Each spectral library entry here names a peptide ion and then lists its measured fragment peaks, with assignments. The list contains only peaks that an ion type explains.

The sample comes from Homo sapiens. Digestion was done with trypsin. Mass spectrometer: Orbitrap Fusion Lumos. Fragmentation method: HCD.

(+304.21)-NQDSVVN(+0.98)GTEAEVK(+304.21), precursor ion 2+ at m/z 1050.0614
peak 305.2141 / 27 "cleaved tag"
peak 419.2574 / 31 "b1+"
peak 451.3201 / 100 "y1+"
peak 547.3157 / 22 "b2+"
peak 550.3883 / 48 "y2+"
peak 662.3430 / 68 "b3+"
peak 679.4307 / 24 "y3+"
peak 749.3753 / 37 "b4+"
peak 750.4683 / 29 "y4+"
peak 820.4484 / 18 "a5+"
peak 848.4432 / 55 "b5+"
peak 879.5101 / 13 "y5+"
peak 947.5118 / 40 "b6+"
peak 1037.5791 / 77 "y7+"
peak 1041.5555 / 46 "prec-NH3++"
peak 1062.5383 / 85 "b7+"
peak 1119.5593 / 9 "b8+"
peak 1152.6061 / 30 "y8+"
peak 1153.6086 / 34 "y8+ 13C"
peak 1251.6750 / 30 "y9+"
peak 1252.6777 / 32 "y9+ 13C"
peak 1349.6495 / 13 "b10+"
peak 1350.6499 / 21 "b10+ 13C"
peak 1437.7758 / 17 "y11+"
peak 1549.7301 / 18 "b12+"
peak 1648.8073 / 9 "b13+"
Match confidence: 99%